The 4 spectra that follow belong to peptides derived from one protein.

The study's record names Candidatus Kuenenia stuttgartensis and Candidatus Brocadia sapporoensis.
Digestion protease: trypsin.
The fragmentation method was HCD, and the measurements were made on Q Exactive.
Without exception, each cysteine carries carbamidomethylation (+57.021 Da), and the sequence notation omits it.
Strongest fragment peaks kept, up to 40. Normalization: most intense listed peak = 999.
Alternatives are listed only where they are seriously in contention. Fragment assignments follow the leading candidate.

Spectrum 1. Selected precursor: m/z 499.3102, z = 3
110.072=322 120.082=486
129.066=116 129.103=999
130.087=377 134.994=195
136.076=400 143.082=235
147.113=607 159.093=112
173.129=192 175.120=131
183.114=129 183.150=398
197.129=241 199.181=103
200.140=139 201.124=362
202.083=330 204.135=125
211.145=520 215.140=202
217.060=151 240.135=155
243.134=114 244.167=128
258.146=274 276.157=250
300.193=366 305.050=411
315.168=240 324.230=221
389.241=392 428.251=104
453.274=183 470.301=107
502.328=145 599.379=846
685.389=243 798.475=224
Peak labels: 147.113: y1, 276.157: y2, 389.241: y3, 502.328: y4, 599.379: y5, 300.193: y5++, 201.124: b2, 315.168: b3, 428.251: b4, 685.389: b6, 798.475: b7, 129.103: y1-H2O, 130.087: y1-NH3, 258.146: y2-H2O, 183.114: b2-H2O, 173.129: a2, 183.150: int PL-CO, 197.129: int VP, 202.083: int SN, 211.145: int PL, 215.140: int EL-CO, 243.134: int EL, 324.230: int PLL, 453.274: int PLLE, 470.301: int KELV
Sequences that fit:
1. ISNIKELVPLLEK	confident, 99%

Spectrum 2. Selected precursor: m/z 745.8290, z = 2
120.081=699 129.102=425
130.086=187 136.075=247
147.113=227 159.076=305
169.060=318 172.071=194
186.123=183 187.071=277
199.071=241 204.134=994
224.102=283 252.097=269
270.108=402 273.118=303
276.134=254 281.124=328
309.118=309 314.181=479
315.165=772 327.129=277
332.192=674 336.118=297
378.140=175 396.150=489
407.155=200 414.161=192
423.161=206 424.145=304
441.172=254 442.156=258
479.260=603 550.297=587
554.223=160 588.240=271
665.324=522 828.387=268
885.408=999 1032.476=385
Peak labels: 147.113: y1, 204.134: y2, 332.192: y3, 479.260: y4, 550.297: y5, 665.324: y6, 828.387: y7, 885.408: y8, 1032.476: y9, 187.071: b2, 129.102: y1-H2O, 130.086: y1-NH3, 186.123: y2-H2O, 314.181: y3-H2O, 315.165: y3-NH3, 169.060: b2-H2O, 270.108: b3-H2O, 327.129: b4-H2O, 441.172: b5-H2O, 442.156: b5-NH3, 588.240: b6-H2O, 159.076: a2, 172.071: int GN, 273.118: int TGN, 276.134: int FQ, 336.118: int GYD, 407.155: int GYDA, 120.081: immonium F, 136.075: immonium Y
Sequences that fit:
1. EGTGNFGYDAFQGK	confident, 99%

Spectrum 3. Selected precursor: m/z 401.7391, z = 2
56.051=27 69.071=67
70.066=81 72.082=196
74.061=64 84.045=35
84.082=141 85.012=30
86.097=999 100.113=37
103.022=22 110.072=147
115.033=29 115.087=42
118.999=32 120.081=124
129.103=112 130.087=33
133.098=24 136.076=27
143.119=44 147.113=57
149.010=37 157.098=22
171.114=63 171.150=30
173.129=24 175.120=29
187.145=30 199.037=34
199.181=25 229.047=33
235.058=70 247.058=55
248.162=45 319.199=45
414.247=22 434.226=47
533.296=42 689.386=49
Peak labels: 147.113: y1, 248.162: y2, 319.199: y3, 434.226: y4, 533.296: y5, 689.386: y7, 171.114: b2, 129.103: y1-H2O, 130.087: y1-NH3, 143.119: a2, 157.098: int GV, 72.082: immonium V, 74.061: immonium T, 84.082: immonium K-NH3, 86.097: immonium L/I
Sequences that fit:
1. IGVVDATK	confident, 99%

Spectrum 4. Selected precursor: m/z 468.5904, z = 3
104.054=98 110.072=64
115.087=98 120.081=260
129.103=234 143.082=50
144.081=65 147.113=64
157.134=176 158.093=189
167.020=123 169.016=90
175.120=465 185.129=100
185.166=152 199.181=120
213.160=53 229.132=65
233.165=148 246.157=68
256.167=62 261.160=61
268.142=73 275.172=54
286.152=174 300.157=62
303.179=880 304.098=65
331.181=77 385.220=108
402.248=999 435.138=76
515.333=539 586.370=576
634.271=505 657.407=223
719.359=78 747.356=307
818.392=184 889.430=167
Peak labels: 175.120: y1, 246.157: y2, 303.179: y3, 402.248: y4, 515.333: y5, 586.370: y6, 657.407: y7, 331.181: b3, 634.271: b6, 747.356: b7, 818.392: b8, 889.430: b9, 158.093: y1-NH3, 229.132: y2-NH3, 286.152: y3-NH3, 385.220: y4-NH3, 719.359: a7, 115.087: int AA-CO, 143.082: int AA, 157.134: int IA-CO, 185.129: int IA, 185.166: int LV-CO, 213.160: int LV, 256.167: int IAA, 300.157: int DIA, 304.098: int MGD, 435.138: int MMGD, 104.054: immonium M
Sequences that fit:
1. KAMMGDIAALVGAR	confident, 99%

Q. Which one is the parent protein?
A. Chaperonin GroEL (groEL, Q1PZK4, Kuenenia stuttgartiensis).

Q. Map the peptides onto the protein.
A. ISNIKELVPLLEK (227-239), KAMMGDIAALVGAR (286-299), EGTGNFGYDAFQGK (470-483), IGVVDATK (490-497).

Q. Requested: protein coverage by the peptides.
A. 49 out of 537 residues (9%).